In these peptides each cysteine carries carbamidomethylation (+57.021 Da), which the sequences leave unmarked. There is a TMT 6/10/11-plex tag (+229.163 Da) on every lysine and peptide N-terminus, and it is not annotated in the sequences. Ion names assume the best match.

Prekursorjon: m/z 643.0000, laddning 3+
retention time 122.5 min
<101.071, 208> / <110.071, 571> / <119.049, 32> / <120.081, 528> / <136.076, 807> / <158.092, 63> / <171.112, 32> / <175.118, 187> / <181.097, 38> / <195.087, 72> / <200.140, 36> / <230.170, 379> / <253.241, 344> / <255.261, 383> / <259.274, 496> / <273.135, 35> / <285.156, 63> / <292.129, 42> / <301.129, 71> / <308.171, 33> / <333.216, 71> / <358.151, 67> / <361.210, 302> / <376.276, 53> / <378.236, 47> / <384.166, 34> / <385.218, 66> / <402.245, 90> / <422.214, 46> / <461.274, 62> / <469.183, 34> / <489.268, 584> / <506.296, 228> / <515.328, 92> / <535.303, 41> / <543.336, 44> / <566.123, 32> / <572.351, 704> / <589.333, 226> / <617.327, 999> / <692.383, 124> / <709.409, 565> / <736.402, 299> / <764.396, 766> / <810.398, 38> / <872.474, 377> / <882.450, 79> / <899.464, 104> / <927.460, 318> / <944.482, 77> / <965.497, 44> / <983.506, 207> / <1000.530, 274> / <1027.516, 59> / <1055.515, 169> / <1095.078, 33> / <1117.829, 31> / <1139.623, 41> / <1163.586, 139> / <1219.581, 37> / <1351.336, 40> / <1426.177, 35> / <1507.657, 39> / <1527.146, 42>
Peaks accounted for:
101.071	immonium Q
110.071	immonium H
120.081	immonium F
136.076	immonium Y
158.092	y1-NH3
171.112	GI internal
175.118	y1
195.087	HG internal
230.170	cleaved tag
273.135	YH-CO internal
285.156	GIN internal
292.129	YQ internal
301.129	YH internal
308.171	HGI internal
333.216	a1
358.151	YHG internal
361.210	b1
385.218	y3-NH3
402.245	y3
422.214	HGIN internal
461.274	a2
489.268	b2
515.328	y4
572.351	y5
589.333	a3
617.327	b3
692.383	y6-NH3
709.409	y6
736.402	a4
764.396	b4
872.474	y7
899.464	a5
927.460	b5
983.506	y8-NH3
1000.530	y8
1027.516	a6
1055.515	b6
1163.586	y9
Candidate peptides:
1. MQQFYQYHGINLR, probability 0.99
Elemental formula: C85[13C]4H132N23[15N]O22S; Cleavages seen: 11 of 12; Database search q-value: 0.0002

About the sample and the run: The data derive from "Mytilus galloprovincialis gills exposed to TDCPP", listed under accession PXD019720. Source species: Mytilus galloprovincialis. The proteins underwent trypsin digestion. MS used: LTQ Orbitrap Elite.